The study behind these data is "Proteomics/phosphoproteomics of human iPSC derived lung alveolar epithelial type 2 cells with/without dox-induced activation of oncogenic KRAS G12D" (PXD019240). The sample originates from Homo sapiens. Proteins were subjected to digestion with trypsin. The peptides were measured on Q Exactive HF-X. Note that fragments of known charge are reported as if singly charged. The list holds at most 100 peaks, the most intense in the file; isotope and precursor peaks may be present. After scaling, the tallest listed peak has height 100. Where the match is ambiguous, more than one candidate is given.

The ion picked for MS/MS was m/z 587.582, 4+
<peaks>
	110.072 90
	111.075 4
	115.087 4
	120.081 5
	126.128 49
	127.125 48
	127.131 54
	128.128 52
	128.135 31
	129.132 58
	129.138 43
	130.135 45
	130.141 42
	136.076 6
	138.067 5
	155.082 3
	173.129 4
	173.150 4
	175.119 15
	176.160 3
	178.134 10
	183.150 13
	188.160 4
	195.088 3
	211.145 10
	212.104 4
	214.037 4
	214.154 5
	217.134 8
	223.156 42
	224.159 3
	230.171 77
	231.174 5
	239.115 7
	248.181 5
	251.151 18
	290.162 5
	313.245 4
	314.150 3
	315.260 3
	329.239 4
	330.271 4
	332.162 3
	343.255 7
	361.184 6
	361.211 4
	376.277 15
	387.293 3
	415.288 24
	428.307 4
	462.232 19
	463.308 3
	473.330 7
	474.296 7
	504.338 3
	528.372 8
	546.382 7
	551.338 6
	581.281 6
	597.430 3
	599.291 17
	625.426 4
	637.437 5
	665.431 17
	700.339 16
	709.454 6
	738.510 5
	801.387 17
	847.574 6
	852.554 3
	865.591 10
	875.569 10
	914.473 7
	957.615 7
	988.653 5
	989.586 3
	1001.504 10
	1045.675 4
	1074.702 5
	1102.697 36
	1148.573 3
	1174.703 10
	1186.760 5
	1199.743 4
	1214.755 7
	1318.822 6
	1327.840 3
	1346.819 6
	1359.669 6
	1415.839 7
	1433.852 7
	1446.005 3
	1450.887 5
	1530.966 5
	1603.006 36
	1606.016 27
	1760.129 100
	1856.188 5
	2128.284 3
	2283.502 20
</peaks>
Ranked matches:
* HIGK(tmt)PLLGGPFSLTTHTGER	almost certain, 99%
Modifications: a TMT 6/10/11-plex tag on K4
Intensity explained: 66%
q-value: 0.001
Residues the ladder does not order: H1-I2, G3-K4, P5-L6, G18-E19
Labelled peaks: Imm-H at 110.072, Imm-H+i at 111.075, Imm-F at 120.081, reporter ion at 126.128, reporter ion at 127.125, reporter ion at 127.131, reporter ion at 128.128, reporter ion at 128.135, reporter ion at 129.132, reporter ion at 129.138, reporter ion at 130.135, reporter ion at 130.141, y1 at 175.119, internal GGP at 212.104, a2 at 223.156, a2+i at 224.159, tag ion at 230.171, tag ion+i at 231.174, b2 at 251.151, b3-H2O at 290.162, internal PFS-H2O at 314.150, internal PFS at 332.162, y3 at 361.184, y4 at 462.232, internal IGK(tmt) at 528.372, y5-H2O at 581.281, y5 at 599.291, internal IGK(tmt)P at 625.426, a4 at 637.437, b4 at 665.431, y6 at 700.339, y7 at 801.387, a6 at 847.574, b6 at 875.569, y8 at 914.473, b7 at 988.653, y9 at 1001.504, b8 at 1045.675, a9 at 1074.702, b9 at 1102.697, y10 at 1148.573, b10 at 1199.743, a11 at 1318.822, b11 at 1346.819, y13 at 1359.669, b12-H2O at 1415.839, b12 at 1433.852